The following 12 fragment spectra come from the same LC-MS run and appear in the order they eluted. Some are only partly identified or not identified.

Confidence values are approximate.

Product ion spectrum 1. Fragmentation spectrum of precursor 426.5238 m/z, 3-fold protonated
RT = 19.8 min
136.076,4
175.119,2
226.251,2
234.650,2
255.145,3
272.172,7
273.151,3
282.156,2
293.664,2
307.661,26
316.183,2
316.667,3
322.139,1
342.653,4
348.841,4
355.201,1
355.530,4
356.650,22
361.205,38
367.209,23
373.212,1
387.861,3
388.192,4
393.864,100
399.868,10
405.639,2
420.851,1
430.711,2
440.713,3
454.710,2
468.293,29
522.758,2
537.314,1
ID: YRS(ph)RS(ph)PVPR (high, 98%)
Theoretical neutral mass: 1276.5479 Da
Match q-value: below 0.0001
Precursor neutral mass: 1276.550 Da
Marked peaks: 136.076: Y immonium | 175.119: y1+ | 234.650: y4++ | 255.145: y2-NH3+ | 272.172: y2+ | 273.151: b4-H3PO4++ | 322.139: b4++ | 356.650: b5-H3PO4++ | 393.864: parent-H3PO4+++ | 405.639: b5++ | 420.851: parent-NH3+++ | 430.711: y7-H3PO4++ | 454.710: b7-H3PO4++ | 468.293: y4+ | 537.314: y5-H3PO4+

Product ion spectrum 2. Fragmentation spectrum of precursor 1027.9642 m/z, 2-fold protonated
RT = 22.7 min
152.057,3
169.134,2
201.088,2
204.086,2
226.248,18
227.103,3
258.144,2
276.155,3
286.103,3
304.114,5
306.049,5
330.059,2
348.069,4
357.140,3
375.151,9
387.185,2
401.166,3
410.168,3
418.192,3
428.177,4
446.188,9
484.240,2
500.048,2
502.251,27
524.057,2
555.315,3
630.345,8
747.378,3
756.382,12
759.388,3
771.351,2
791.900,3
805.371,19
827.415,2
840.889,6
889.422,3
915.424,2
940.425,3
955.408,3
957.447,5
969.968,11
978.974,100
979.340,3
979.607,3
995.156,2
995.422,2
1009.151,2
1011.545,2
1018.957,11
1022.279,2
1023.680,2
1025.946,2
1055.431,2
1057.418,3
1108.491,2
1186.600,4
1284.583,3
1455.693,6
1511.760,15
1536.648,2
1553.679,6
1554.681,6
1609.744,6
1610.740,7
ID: SSEAAPVETKS(ph)EEKPEEK (high, 98%)
Theoretical neutral mass: 2053.9093 Da
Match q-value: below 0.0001
Precursor neutral mass: 2053.914 Da
Marked peaks: 201.088: internal EA | 227.103: internal PE | 258.144: y2-H2O+ | 276.155: y2+ | 286.103: b3-H2O+ | 304.114: b3+ | 357.140: b4-H2O+ | 375.151: b4+ | 387.185: y3-H2O+ | 418.192: a5+ | 428.177: b5-H2O+ | 446.188: b5+ | 484.240: y4-H2O+ | 502.251: y4+ | 555.315: internal PVETK | 630.345: y5+ | 756.382: y13-H3PO4++ | 759.388: y6+ | 771.351: b8+ | 791.900: y14-H3PO4++ | 805.371: y13++ | 827.415: y15-H3PO4++ | 840.889: y14++ | 957.447: y8-H3PO4+ | 978.974: parent-H3PO4++ | 1018.957: parent-H2O++ | 1055.431: y8+ | 1186.600: y10-H3PO4+ | 1284.583: y10+ | 1455.693: b14-H3PO4+ | 1511.760: y13-H3PO4+ | 1536.648: b14-NH3+ | 1553.679: b14+ | 1554.681: b14+ M+1 | 1609.744: y13+ | 1610.740: y13+ M+1

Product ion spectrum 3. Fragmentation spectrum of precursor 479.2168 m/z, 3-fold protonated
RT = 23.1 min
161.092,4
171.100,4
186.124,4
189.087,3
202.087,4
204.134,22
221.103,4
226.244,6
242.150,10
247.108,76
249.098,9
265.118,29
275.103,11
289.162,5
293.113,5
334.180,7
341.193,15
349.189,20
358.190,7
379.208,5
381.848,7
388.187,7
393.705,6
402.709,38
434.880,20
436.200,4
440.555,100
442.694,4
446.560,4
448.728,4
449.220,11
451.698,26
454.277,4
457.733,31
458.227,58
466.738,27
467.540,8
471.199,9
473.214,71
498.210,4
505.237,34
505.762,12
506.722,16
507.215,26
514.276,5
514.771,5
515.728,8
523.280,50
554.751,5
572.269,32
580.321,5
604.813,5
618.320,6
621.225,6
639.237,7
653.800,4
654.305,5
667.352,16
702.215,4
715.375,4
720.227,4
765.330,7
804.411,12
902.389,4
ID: EYLQHS(ph)GSIHGK (low, 55%); EYLQHSGS(ph)IHGK (low, 40%)
Same sequence; the site is what is uncertain.
Precursor neutral mass: 1434.629 Da
Marked peaks, taking the likeliest candidate: 171.100: y3++ | 186.124: y2-H2O+ | 204.134: y2+ | 242.150: internal LQ | 265.118: a2+ | 275.103: b2-H2O+ | 293.113: b2+ | 334.180: y7-H3PO4++ | 341.193: y3+ | 379.208: internal LQH | 381.848: y10+++ | 388.187: b3-H2O+ | 402.709: y8-H3PO4++ | 436.200: y11+++ | 442.694: b8-H3PO4++ | 446.560: parent-H3PO4+++ | 451.698: y8++ | 454.277: y4+ | 466.738: y9-H3PO4++ | 473.214: parent-H2O+++ | 506.722: y9-H2O++ | 507.215: y9-NH3++ | 515.728: y9++ | 523.280: y10-H3PO4++ | 572.269: y10++ | 580.321: y6-H2O+ | 604.813: y11-H3PO4++ | 653.800: y11++ | 654.305: y11++ M+1 | 667.352: y7-H3PO4+ | 765.330: y7+ | 804.411: y8-H3PO4+ | 902.389: y8+

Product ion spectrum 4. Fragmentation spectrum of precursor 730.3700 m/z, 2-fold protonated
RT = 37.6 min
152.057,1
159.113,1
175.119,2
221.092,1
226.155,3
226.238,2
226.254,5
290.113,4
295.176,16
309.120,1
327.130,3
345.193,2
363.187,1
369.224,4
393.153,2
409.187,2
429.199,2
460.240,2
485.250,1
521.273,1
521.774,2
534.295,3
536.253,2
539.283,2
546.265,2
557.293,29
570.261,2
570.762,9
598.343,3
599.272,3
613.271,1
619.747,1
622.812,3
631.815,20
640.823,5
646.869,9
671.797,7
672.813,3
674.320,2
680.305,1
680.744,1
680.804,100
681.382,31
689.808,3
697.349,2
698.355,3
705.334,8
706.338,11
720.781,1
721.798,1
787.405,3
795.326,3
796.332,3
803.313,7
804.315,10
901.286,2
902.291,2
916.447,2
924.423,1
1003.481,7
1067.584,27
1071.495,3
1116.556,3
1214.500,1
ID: S(ph)PKPSSATAALPPR (fairly high, 90%)
Theoretical neutral mass: 1458.7232 Da
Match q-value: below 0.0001
Precursor neutral mass: 1458.725 Da
Marked peaks: 175.119: y1+ | 295.176: b3-H3PO4+ | 369.224: y3+ | 393.153: b3+ | 534.295: y11++ | 546.265: b11++ | 598.343: y12++ | 646.869: y13++ | 681.382: parent-H3PO4++ | 1067.584: y11+

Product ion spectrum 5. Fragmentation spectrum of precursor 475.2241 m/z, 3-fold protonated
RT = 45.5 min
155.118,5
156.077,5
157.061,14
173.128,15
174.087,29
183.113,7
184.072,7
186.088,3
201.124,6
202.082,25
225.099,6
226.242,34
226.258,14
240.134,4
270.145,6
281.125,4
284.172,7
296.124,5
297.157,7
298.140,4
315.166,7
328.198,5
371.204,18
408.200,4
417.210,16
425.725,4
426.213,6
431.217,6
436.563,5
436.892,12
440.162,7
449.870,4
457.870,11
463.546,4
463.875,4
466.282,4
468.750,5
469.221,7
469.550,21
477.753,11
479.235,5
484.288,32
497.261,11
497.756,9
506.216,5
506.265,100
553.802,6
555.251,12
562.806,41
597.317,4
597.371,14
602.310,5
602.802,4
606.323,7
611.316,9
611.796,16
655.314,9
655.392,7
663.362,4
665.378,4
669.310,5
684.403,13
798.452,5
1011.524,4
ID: NSLGS(ph)SNSLLSHK (low, 50%); NSLGSS(ph)NSLLSHK (low, 50%)
Same sequence; the site is what is uncertain.
Precursor neutral mass: 1422.650 Da
Marked peaks, taking the likeliest candidate: 173.128: internal SL-CO | 174.087: a2+ | 183.113: internal SL-H2O | 184.072: b2-H2O+ | 201.124: internal SL | 202.082: b2+ | 225.099: internal SH | 284.172: y2+ | 297.157: b3-H2O+ | 298.140: b3-NH3+ | 315.166: b3+ | 371.204: y3+ | 408.200: y11+++ | 466.282: y4-H2O+ | 469.221: parent-H2O+++ | 469.550: parent-NH3+++ | 477.753: y9-H3PO4++ | 484.288: y4+ | 506.265: y10-H3PO4++ | 555.251: y10++ | 562.806: y11-H3PO4++ | 597.371: y5+ | 606.323: y12-H3PO4++ | 611.796: y11++ | 655.314: y12++ | 684.403: y6+ | 798.452: y7+ | 1011.524: y10-H3PO4+

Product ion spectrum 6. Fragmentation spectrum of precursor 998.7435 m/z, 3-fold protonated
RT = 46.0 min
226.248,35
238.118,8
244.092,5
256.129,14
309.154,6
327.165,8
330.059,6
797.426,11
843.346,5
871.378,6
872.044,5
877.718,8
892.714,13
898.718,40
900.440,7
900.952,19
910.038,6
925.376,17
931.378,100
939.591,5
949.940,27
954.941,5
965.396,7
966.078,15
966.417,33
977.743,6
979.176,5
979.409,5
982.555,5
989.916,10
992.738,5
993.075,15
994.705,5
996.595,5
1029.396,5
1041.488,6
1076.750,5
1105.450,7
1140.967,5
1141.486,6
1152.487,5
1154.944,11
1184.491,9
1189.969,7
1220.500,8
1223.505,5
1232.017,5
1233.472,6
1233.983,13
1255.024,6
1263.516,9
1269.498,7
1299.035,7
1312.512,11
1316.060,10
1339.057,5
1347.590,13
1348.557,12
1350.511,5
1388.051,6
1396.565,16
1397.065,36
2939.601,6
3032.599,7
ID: TTPASASASYFHTM(ox)SS(ph)DDEDEKEVHR (low, 40%); TTPASASASYFHTM(ox)S(ph)SDDEDEKEVHR (very low, 30%); TTPASASASYFHT(ph)M(ox)SSDDEDEKEVHR (very low, 15%)
Same sequence; the site is what is uncertain.
Precursor neutral mass: 2993.209 Da
Marked peaks, taking the likeliest candidate: 238.118: internal PAS-H2O | 256.129: internal PAS | 327.165: internal PASA | 797.426: y6+ | 931.378: y24+++ | 966.078: parent-H3PO4+++ | 966.417: parent-H3PO4+++ M+1 | 992.738: parent-H2O+++ | 993.075: parent-NH3+++ | 1029.396: y16++ | 1041.488: y8+ | 1105.450: y18-H3PO4++ | 1140.967: y19-H3PO4++ | 1184.491: y20-H3PO4++ | 1189.969: y19++ | 1233.472: y20++ | 1233.983: y20++ M+1 | 1263.516: y22-H3PO4++ | 1299.035: y23-H3PO4++ | 1312.512: y22++ | 1347.590: y24-H3PO4++ | 1388.051: y24-NH3++ | 1396.565: y24++ | 1397.065: y24++ M+1

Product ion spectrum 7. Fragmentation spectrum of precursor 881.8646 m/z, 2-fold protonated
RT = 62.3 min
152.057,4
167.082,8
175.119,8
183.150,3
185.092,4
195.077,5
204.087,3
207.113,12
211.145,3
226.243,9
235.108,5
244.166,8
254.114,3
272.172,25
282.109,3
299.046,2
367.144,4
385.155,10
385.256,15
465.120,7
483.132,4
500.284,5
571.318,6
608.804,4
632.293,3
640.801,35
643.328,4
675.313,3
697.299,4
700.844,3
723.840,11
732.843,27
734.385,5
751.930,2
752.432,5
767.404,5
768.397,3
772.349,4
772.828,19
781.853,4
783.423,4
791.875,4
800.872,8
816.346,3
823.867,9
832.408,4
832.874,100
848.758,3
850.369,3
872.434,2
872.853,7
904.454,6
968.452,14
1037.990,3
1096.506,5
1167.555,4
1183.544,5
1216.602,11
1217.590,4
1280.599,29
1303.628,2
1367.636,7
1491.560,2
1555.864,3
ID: MS(ph)PSPSQSM(ox)YADIPR (low, 60%); MSPS(ph)PSQSM(ox)YADIPR (low, 40%)
Same sequence; the site is what is uncertain.
Precursor neutral mass: 1761.715 Da
Marked peaks, taking the likeliest candidate: 167.082: internal PS-H2O | 175.119: y1+ | 183.150: internal IP-CO | 185.092: internal PS | 207.113: internal YA-CO | 211.145: internal IP | 235.108: internal YA | 272.172: y2+ | 299.046: b2+ | 385.155: b4-H3PO4+ | 385.256: y3+ | 465.120: b4-H2O+ | 483.132: b4+ | 500.284: y4+ | 571.318: y5+ | 608.804: y11-CH4SO++ | 632.293: y11-NH3++ | 640.801: y11++ | 675.313: y12-H2O++ | 697.299: b7-H3PO4+ | 700.844: y13-CH4SO++ | 723.840: y13-H2O++ | 732.843: y13++ | 734.385: y6+ | 816.346: y14++ | 832.874: parent-H3PO4++ | 872.853: parent-H2O++ | 904.454: y8-CH4SO+ | 968.452: y8+ | 1096.506: y9+ | 1183.544: y10+ | 1216.602: y11-CH4SO+ | 1280.599: y11+ | 1303.628: y12-CH4SO+ | 1367.636: y12+ | 1491.560: b13+

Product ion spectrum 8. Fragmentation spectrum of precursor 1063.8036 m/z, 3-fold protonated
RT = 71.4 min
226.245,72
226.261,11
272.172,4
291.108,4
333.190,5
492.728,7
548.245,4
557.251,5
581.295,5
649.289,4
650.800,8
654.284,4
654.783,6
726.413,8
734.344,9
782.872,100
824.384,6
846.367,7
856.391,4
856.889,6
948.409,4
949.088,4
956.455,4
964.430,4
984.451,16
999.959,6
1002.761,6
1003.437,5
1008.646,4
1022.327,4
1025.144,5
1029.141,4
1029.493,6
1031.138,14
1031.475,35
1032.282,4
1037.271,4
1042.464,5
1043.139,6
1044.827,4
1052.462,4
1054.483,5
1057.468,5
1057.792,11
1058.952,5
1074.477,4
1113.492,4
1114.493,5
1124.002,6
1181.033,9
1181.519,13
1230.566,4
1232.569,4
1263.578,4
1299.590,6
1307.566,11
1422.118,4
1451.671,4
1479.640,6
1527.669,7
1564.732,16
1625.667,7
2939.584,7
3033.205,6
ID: LAYS(ph)QSVNTM(ox)SSLM(ox)PPASVEPTHESGGSGR (low, 60%); LAYSQS(ph)VNTM(ox)SSLM(ox)PPASVEPTHESGGSGR (very low, 25%)
Same sequence; the site is what is uncertain.
Precursor neutral mass: 3188.389 Da
Marked peaks, taking the likeliest candidate: 492.728: y10++ | 548.245: y11-H2O++ | 557.251: y11++ | 581.295: internal PPASVE | 649.289: y7+ | 734.344: y15++ | 782.872: y16++ | 856.391: y17++ | 856.889: y17++ M+1 | 956.455: y19++ | 984.451: y10+ | 999.959: y20++ | 1031.138: parent-H3PO4+++ | 1031.475: parent-H3PO4+++ M+1 | 1042.464: parent-CH4SO+++ | 1057.792: parent-H2O+++ | 1113.492: y11+ | 1114.493: y11+ M+1 | 1124.002: y22++ | 1181.033: y23++ | 1230.566: y24++ | 1299.590: y13+ | 1479.640: b28++ | 1527.669: b14-H3PO4+ | 1564.732: y16+ | 1625.667: b14+

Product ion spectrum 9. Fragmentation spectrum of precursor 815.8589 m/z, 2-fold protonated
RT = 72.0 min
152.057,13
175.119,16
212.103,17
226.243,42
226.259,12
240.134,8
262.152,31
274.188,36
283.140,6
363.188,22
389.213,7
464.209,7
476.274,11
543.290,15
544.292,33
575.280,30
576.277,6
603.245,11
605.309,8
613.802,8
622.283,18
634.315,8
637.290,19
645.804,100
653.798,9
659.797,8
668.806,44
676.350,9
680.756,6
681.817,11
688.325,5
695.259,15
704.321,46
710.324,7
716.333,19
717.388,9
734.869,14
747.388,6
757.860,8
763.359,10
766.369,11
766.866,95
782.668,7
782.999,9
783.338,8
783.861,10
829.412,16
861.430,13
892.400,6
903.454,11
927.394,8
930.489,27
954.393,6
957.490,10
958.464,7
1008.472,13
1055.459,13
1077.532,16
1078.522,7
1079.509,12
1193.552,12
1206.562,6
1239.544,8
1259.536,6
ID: IGS(ph)SEM(ox)LIEGEDVR (low, 60%); IGSS(ph)EM(ox)LIEGEDVR (low, 40%)
Same sequence; the site is what is uncertain.
Precursor neutral mass: 1629.703 Da
Marked peaks, taking the likeliest candidate: 175.119: y1+ | 240.134: b3-H3PO4+ | 274.188: y2+ | 389.213: y3+ | 575.280: y5+ | 603.245: b6-H3PO4+ | 681.817: y12-H3PO4++ | 704.321: y6+ | 710.324: y13-H3PO4++ | 716.333: b7-H3PO4+ | 766.866: parent-H3PO4++ | 783.861: parent-CH4SO++ | 829.412: b8-H3PO4+ | 927.394: b8+ | 930.489: y8+ | 958.464: b9-H3PO4+ | 1077.532: y9+ | 1206.562: y10+ | 1259.536: b12-H3PO4+

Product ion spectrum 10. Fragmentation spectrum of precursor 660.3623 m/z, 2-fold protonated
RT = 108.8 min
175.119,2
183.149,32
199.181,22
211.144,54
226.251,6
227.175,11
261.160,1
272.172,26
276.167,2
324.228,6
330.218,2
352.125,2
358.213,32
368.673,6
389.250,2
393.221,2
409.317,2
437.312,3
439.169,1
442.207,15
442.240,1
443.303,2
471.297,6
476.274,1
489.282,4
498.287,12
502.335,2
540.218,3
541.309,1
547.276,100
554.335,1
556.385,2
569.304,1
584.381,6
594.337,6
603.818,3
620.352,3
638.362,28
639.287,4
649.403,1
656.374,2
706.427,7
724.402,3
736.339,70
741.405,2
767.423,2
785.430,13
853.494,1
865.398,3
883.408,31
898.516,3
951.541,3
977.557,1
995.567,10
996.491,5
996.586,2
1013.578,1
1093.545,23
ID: LLPLFPVTS(ph)PR (high, 98%)
Theoretical neutral mass: 1318.7050 Da
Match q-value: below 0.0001
Precursor neutral mass: 1318.710 Da
Marked peaks: 175.119: y1+ | 183.149: internal LP-CO | 199.181: a2+ | 211.144: internal LP | 227.175: b2+ | 261.160: internal LF | 272.172: y2+ | 324.228: b3+ | 358.213: internal PLF | 368.673: y6++ | 393.221: y7-H3PO4++ | 409.317: a4+ | 437.312: b4+ | 439.169: y3+ | 442.207: y7++ | 442.240: y4-H3PO4+ | 471.297: internal LPLF | 498.287: y9-H3PO4++ | 540.218: y4+ | 541.309: y5-H3PO4+ | 547.276: y9++ | 554.335: internal PLFPV | 556.385: a5+ | 584.381: b5+ | 603.818: y10++ | 638.362: y6-H3PO4+ | 639.287: y5+ | 736.339: y6+ | 785.430: y7-H3PO4+ | 865.398: y7-H2O+ | 883.408: y7+ | 898.516: y8-H3PO4+ | 995.567: y9-H3PO4+ | 996.491: y8+ | 1093.545: y9+

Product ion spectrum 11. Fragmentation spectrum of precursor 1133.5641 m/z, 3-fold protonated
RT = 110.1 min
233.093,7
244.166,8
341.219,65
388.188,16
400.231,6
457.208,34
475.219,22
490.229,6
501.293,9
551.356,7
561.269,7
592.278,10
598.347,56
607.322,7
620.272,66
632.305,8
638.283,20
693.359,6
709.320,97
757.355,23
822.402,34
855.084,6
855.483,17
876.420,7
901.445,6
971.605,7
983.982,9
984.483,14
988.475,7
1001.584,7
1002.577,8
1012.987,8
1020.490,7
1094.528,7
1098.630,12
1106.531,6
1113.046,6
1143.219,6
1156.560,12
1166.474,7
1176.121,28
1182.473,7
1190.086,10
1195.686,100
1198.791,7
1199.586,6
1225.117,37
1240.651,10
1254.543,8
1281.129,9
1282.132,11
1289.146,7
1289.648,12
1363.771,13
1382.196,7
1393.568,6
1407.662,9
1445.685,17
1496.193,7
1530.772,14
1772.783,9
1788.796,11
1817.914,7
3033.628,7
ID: (pyro)-QLYSYALQPSYAAAASTVS(ph)PAPPPPQQPLPPK (fairly high, 85%)
Theoretical neutral mass: 3397.6636 Da
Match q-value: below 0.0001
Precursor neutral mass: 3397.670 Da
Marked peaks: 244.166: y2+ | 341.219: y3+ | 388.188: b3+ | 457.208: b4-H2O+ | 475.219: b4+ | 490.229: internal PSYAA | 501.293: y9++ | 551.356: y5+ | 561.269: internal PSYAAA | 598.347: y11++ | 620.272: b5-H2O+ | 638.283: b5+ | 709.320: b6+ | 822.402: b7+ | 1001.584: y9+ | 1098.630: y10+ | 1176.121: y24-H3PO4++ | 1195.686: y11+ | 1225.117: y24++ | 1289.146: y25++ | 1289.648: y25++ M+1 | 1363.771: y13+ | 1530.772: y14+ | 1817.914: y17+

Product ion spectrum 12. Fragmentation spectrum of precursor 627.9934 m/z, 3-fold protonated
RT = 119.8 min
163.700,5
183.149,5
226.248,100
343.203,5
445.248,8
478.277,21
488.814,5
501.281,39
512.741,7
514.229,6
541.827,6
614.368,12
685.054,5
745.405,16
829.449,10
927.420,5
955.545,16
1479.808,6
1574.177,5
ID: VYLS(ph)PSSLPLMIPAWK (medium, 75%); VYLSPS(ph)SLPLMIPAWK (very low, 10%); VYLSPSS(ph)LPLMIPAWK (very low, 5%)
Same sequence; the site is what is uncertain.
Precursor neutral mass: 1880.958 Da
Marked peaks, taking the likeliest candidate: 445.248: b4-H3PO4+ | 478.277: y8++ | 501.281: y4+ | 614.368: y5+ | 745.405: y6+ | 829.449: b8-H3PO4+ | 927.420: b8+ | 955.545: y8+

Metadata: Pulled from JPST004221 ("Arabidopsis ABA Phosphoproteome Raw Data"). The analysed material came from Arabidopsis thaliana. Experimental condition: strain: Col-0; genotype: wild type; material: shoot; treatment: abscisic acid (ABA); dose: 50 µM; time: 90 min; extract: phosphopeptide enrichment (HAMMOC). The protein sample was treated with trypsin for digestion. Fragmentation: HCD; instrument: Q Exactive.